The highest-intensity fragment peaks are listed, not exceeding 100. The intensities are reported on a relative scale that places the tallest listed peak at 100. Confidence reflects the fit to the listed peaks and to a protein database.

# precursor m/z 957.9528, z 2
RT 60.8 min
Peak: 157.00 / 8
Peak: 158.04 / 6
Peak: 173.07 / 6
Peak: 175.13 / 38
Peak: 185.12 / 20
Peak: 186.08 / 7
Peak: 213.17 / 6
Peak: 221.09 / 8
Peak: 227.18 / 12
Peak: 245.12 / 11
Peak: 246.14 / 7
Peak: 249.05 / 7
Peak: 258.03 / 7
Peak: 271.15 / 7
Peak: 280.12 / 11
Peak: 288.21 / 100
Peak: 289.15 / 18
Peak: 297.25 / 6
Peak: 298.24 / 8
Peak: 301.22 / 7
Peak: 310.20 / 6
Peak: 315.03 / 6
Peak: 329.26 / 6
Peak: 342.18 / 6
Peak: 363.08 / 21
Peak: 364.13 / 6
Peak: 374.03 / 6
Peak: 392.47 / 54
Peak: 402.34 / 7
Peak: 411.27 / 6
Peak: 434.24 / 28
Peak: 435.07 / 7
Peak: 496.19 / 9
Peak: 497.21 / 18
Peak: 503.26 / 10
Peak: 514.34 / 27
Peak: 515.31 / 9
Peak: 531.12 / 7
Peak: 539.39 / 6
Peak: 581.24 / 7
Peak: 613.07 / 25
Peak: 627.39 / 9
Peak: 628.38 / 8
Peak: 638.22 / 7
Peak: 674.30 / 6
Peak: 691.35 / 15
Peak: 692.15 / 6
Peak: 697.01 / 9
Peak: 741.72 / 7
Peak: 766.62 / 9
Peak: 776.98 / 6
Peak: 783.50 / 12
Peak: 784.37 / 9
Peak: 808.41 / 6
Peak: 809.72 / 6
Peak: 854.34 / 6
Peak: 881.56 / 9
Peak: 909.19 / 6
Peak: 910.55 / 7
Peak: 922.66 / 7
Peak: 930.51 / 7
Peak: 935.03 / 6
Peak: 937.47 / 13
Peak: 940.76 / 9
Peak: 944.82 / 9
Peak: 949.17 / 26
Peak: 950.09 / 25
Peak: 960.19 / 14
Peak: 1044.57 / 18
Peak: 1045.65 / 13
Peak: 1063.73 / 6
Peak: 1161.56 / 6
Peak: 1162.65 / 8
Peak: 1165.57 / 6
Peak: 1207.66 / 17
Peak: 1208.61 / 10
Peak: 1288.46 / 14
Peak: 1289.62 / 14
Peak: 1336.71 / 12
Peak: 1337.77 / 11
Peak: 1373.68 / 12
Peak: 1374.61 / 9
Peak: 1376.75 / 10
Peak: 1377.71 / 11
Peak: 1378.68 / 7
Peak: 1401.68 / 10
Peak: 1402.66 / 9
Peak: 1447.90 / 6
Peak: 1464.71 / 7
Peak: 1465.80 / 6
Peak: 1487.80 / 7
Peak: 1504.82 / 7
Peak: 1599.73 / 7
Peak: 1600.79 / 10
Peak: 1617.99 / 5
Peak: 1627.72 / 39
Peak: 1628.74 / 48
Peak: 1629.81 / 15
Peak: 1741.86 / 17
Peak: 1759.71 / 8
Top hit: (+27.99)-GYNAQEYYDRIPELR (80%)
Precursor neutral mass: 1913.891 Da
Explained peaks:
175.13  y1
221.09  a2
249.05  b2
271.15  y2-NH3
288.21  y2
363.08  b3
364.13  b3 M+1
434.24  b4
435.07  b4 M+1
497.21  y4-NH3
514.34  y4
515.31  y4 M+1
613.07  y9(2+)
627.39  y5
674.30  b6-NH3
691.35  b6
692.15  b6 M+1
776.98  y12(2+)
783.50  y6
854.34  b7
881.56  y7-NH3
949.17  precursor-H2O(2+)
1044.57  y8-NH3
1045.65  y8-NH3 M+1
1207.66  y9-NH3
1208.61  y9-NH3 M+1
1288.46  b10
1289.62  b10 M+1
1336.71  y10-NH3
1337.77  y10-NH3 M+1
1401.68  b11
1402.66  b11 M+1
1464.71  y11-NH3
1465.80  y11-NH3 M+1
1599.73  a13
1627.72  b13
1628.74  b13 M+1

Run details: The sample analysed here came from Homo sapiens. Recorded for this sample: material: skeletal muscle biopsy; clinical group: healthy (no neuromuscular disorder); extract: whole tissue protein lysate, tryptic digest. Protein digestion was performed with trypsin. MS/MS on Orbitrap Fusion Lumos, fragmentation by HCD. The fragment scans are low resolution (about ±0.5 m/z).